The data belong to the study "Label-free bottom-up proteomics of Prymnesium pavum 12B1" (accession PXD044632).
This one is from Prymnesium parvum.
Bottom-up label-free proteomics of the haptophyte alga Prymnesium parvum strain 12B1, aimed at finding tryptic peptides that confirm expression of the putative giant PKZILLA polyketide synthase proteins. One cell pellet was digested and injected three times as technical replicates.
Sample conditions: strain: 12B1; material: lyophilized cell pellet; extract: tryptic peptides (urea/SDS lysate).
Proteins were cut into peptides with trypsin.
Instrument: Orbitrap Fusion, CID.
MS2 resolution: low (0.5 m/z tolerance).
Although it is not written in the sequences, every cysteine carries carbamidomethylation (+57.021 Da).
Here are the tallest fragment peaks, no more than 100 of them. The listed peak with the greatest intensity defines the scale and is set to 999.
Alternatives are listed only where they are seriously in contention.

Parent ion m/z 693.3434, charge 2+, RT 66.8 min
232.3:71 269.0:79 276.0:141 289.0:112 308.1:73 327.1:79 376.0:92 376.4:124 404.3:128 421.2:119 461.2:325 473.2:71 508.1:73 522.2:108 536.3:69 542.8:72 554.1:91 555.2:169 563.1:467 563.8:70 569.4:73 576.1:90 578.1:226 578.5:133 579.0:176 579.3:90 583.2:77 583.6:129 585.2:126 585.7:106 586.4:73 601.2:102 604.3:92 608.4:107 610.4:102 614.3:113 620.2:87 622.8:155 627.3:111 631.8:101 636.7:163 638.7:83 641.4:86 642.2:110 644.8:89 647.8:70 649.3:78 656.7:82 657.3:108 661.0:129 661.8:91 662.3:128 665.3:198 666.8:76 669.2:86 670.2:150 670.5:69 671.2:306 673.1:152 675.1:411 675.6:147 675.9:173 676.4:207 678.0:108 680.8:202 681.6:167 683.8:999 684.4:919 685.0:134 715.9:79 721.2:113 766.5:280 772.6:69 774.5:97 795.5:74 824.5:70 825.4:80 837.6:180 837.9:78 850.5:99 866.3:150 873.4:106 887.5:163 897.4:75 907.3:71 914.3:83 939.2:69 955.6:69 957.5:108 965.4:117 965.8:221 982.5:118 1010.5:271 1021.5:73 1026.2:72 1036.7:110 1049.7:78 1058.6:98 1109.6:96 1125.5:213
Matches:
1) IFCQATGFGGTVK (99%)
Calculated monoisotopic mass: 1384.6809 Da
Precursor mass error: -6.3 ppm
Source protein: Uncharacterized protein (AB1Y20_004633, A0AB34IZU0)
Taxon: Prymnesium parvum
Measured neutral mass: 1384.672 Da
Residues whose order the peaks leave open: I1-F2, G10-K13
Ion assignments: 404.3 is y4+, 461.2 is y5+ +G, 608.4 is y6+ +F, 665.3 is y7+ +G, 766.5 is y8+ +T, 837.6 is y9+ +A, 1125.5 is y11+ +CQ, 563.1 is y11++, 421.2 is b3+ +IFC, 620.2 is b5+ +QA, 721.2 is b6+ +T, 982.5 is b9+ +GFG, 907.3 is b8-H2O+, 1021.5 is b10-H2O+, 897.4 is a8+, 965.4 is y10+ or b9-NH3+, 684.4 is precursor-H2O++